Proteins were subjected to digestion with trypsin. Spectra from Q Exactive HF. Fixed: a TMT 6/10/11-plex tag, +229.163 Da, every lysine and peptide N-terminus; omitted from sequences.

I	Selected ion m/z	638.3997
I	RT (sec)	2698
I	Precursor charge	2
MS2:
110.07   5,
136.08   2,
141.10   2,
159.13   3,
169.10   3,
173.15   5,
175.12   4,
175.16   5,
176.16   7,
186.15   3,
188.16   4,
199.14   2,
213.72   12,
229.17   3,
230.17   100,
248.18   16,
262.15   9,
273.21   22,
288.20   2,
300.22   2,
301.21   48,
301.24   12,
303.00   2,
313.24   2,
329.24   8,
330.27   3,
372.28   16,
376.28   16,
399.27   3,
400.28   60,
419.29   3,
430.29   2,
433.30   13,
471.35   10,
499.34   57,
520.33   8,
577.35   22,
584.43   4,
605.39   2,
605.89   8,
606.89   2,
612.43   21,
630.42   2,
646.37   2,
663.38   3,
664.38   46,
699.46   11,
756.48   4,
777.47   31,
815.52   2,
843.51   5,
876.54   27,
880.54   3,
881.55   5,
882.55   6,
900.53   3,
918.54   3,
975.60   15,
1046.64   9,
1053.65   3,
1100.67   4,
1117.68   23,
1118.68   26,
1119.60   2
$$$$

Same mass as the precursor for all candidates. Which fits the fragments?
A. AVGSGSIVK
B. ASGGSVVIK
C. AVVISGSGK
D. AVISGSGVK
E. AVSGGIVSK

AVVISGSGK, option C.

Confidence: 0.99
Identified fragments: 230.17 -> cleaved tag, 400.28 -> b2, 499.34 -> b3, 301.21 -> b1, 664.38 -> y5, 777.47 -> y6, 876.54 -> y7, 577.35 -> y4, 273.21 -> a1, 612.43 -> b4, 376.28 -> y1, 372.28 -> a2, 975.60 -> y8, 433.30 -> y2, 699.46 -> b5, 471.35 -> a3, 520.33 -> y3, 843.51 -> b7, 756.48 -> b6, 584.43 -> a4, 900.53 -> b8, 815.52 -> a7, 199.14 -> internal VV, 646.37 -> y5-H2O